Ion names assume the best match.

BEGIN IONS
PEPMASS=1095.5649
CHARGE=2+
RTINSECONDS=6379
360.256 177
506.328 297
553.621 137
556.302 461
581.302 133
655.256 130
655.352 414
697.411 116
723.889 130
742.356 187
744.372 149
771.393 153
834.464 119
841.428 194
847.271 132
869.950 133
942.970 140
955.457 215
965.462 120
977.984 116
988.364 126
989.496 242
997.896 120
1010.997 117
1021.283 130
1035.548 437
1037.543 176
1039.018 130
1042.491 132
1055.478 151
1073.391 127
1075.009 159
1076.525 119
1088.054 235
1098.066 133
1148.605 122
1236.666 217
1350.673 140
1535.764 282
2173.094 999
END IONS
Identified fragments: y4 = 506.33, y7 +NDV = 834.46, y9 +NS = 1035.55, y10 +L = 1148.61, y14 = 1535.76, y18 2+ = 989.50, y19 2+ +V = 1039.02, b5 = 556.30, b6 +V = 655.35, b8 +DA = 841.43, b9 +N = 955.46, b10 +S = 1042.49
Possible sequences: {"IVEVDVDANSLNSNDVFVLK": "99%"}
Modified residues: none; Calculated monoisotopic mass: 2189.1216 Da; Share of listed intensity explained: 38%; Bonds covered: 10 of 19; Organism: Homo sapiens; Neutral mass: 2189.115 Da

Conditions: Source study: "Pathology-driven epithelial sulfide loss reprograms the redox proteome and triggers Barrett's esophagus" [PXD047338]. This sample is of Homo sapiens origin. Sample details: material: esophageal biopsy. Enzyme: trypsin. Spectra from timsTOF Pro 2.